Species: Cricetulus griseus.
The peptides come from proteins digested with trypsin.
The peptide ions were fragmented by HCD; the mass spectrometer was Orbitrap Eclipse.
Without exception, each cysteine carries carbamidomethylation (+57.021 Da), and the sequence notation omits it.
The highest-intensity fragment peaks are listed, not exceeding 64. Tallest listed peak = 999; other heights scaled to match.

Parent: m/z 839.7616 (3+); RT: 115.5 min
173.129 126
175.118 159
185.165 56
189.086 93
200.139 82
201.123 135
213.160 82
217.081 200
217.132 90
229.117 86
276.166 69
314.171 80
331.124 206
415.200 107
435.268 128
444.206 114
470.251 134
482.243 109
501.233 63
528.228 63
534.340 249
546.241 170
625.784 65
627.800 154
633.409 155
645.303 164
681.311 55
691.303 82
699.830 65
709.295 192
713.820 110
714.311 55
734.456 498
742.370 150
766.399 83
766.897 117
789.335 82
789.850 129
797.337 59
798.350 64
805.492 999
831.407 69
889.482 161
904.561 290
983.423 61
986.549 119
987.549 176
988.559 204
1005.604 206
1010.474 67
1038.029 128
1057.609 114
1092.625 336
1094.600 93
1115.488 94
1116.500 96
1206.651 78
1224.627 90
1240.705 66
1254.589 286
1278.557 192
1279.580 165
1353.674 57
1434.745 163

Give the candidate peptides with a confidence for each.
SENLGQGDKADYFSTVATVVFLR 0.90

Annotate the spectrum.
m/z 173.129: internal TV-CO
m/z 175.118: y1
m/z 189.086: a2
m/z 200.139: internal KA
m/z 201.123: internal TV
m/z 217.081: b2
m/z 331.124: b3
m/z 435.268: y3
m/z 444.206: b4
m/z 501.233: b5
m/z 534.340: y4
m/z 633.409: y5
m/z 734.456: y6
m/z 798.350: b15-H2O^2+
m/z 805.492: y7
m/z 904.561: y8
m/z 1005.604: y9
m/z 1092.625: y10
m/z 1115.488: b11
m/z 1116.500: b11 iso1
m/z 1278.557: b12

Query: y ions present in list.
y1, y3, y4, y5, y6, y7, y8, y9 and y10.